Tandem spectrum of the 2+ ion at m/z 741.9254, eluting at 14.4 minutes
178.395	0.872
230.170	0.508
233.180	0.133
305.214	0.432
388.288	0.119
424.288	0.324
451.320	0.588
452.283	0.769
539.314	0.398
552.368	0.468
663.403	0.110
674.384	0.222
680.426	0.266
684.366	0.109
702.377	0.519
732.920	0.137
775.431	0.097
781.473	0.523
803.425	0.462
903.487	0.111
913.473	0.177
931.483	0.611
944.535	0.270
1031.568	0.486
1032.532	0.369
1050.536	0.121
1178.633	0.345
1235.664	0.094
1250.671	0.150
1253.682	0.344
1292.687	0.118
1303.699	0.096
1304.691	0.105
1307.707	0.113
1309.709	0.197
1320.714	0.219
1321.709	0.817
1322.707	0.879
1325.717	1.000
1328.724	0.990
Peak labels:
ion	m/z
y1 +K[TMTpro]	451.32
y2 +T	552.37
y3 +Q	680.43
y4 +T	781.47
y5 +Y	944.54
y6 +S	1031.57
b1 +[TMTpro]-F	452.28
b2 +S	539.31
b3 +Y	702.38
b4 +T	803.43
b5 +Q	931.48
b6 +T	1032.53
y3-NH3	663.40
b3-H2O	684.37
b5-H2O	913.47
a1	424.29
a3	674.38
a4	775.43
a5	903.49
parent-H2O++	732.92
cleaved tag	305.21
First choice: [TMTpro]-FSYTQTK[TMTpro] (0.99)
Chemical formula: C56[13C]14H109N11[15N]4O19 | Theoretical neutral mass: 1481.8375 Da | Mass error: -0.9 ppm | Intensity explained: 51% | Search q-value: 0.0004 | From protein: Small ribosomal subunit protein uS19m (RSM19, P53733) | Position in protein: 83-89 | Protein's organism: Saccharomyces cerevisiae | Observed mass: 1481.836 Da

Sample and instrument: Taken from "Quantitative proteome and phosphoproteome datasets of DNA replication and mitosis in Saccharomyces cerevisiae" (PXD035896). The sample derives from Saccharomyces cerevisiae. Sample details: strain: W303; material: cells; genotype: wild type; medium: YEPD (yeast extract, peptone, glucose); method: TMT isobaric labelling. Peptides were produced with trypsin as the protease. Tandem mass spectra were obtained by HCD.